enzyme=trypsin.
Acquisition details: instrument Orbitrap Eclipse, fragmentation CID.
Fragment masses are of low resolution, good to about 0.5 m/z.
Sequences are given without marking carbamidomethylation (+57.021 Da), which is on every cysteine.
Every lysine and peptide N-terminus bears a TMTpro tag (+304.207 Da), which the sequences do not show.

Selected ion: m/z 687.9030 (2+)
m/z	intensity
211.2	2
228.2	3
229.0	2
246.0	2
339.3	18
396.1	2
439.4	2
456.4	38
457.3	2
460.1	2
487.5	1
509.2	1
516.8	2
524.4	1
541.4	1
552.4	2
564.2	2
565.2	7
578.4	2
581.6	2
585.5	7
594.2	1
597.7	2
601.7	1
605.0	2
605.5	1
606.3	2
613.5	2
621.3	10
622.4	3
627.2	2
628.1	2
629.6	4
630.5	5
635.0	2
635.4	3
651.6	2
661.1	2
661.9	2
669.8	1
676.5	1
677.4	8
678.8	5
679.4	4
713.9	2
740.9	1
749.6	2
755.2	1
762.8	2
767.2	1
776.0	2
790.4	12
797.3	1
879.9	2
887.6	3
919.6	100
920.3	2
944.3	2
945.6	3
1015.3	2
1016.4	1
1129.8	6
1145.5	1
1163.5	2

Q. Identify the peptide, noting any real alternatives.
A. AMAVLEPLQV (0.99)

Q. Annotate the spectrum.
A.
ion	m/z
y2-H2O	228.2
y4-NH3	439.4
y4	456.4
y4 iso1	457.3
y5	585.5
b4	677.4
b5	790.4
b6	919.6
b8	1129.8

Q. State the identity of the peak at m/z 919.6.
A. Identity of m/z 919.6: b6 - the first 6 residues (AMAVLE), charge 1+.

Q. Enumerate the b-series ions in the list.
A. b4, b5, b6 and b8.

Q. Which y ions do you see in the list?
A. y4 and y5.